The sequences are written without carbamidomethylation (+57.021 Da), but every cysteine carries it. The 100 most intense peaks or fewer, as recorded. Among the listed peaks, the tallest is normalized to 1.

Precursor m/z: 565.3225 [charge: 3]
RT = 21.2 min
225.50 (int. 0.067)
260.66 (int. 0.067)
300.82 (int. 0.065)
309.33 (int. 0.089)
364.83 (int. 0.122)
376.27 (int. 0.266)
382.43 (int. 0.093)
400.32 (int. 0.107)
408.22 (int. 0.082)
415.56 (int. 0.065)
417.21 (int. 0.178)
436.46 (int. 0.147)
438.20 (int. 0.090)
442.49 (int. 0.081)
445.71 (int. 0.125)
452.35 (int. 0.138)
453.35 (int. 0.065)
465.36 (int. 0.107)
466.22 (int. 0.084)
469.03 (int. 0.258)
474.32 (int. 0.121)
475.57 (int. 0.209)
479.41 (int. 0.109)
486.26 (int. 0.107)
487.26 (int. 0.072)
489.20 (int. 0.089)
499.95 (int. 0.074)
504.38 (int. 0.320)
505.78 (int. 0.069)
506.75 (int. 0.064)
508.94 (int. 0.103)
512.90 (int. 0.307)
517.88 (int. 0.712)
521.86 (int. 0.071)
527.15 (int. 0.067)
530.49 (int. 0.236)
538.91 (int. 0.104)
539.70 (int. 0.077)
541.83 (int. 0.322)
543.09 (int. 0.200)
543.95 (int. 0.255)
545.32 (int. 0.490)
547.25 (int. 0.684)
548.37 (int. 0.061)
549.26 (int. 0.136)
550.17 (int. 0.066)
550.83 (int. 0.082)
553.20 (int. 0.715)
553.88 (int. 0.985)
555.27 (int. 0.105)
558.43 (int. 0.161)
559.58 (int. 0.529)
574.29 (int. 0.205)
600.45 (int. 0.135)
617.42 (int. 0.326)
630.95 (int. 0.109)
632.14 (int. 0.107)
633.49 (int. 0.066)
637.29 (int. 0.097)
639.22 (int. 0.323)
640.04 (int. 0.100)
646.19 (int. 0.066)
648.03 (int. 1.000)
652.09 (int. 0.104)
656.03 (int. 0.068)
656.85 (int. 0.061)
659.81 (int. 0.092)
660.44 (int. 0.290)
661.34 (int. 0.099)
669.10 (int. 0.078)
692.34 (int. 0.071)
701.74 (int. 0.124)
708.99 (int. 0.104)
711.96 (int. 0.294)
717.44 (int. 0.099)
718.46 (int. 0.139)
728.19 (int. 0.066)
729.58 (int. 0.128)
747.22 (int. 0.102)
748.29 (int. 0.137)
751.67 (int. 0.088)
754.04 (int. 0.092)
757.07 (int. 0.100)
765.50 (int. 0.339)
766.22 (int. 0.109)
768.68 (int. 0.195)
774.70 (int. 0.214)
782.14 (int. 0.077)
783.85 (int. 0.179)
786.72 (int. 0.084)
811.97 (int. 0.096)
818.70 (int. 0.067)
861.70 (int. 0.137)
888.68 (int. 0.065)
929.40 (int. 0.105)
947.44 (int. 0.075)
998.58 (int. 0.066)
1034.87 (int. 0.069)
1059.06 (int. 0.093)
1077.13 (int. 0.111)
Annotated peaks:
y12++: 648.03
y10++: 517.88
b5: 547.25
prec-H2O+++: 559.58
b15-H2O++: 765.50
y5: 617.42
y15+++: 541.83
y4: 504.38
y14+++: 512.90
y13++: 711.96
b6: 660.44
y3: 376.27
b15++: 774.70
y11++: 574.29
y14++: 768.68
y8++: 445.71
b4: 400.32
b6 13C: 661.34
y15++: 811.97
b13++: 659.81
y5++: 309.33
y9: 947.44
b5 13C: 548.37
ID: ASLKFISGGSEIKTQK
Estimated probability: 0.99
Molecular formula: C75H128N20O24; Theoretical neutral mass: 1692.9410 Da; Mass error: +2.7 ppm; Share of listed intensity explained: 40%; Cleavages seen: 12 of 15; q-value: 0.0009; Protein's organism: Lactiplantibacillus plantarum; Neutral mass: 1692.946 Da; Order taken from the database: G9-E11, T14-Q15

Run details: Derived from Lactiplantibacillus plantarum WCFS1. Sample details: strain: WCFS1; material: culture supernatant proteins; medium: chemically defined medium; extract: TCA precipitation, SDS-PAGE gel slices; genotype: lgt deletion mutant; fraction: gel slice 5. Proteolysis: trypsin. Spectra from LTQ Orbitrap, fragmentation method CID. Fragment masses are of low resolution, good to about 0.5 m/z.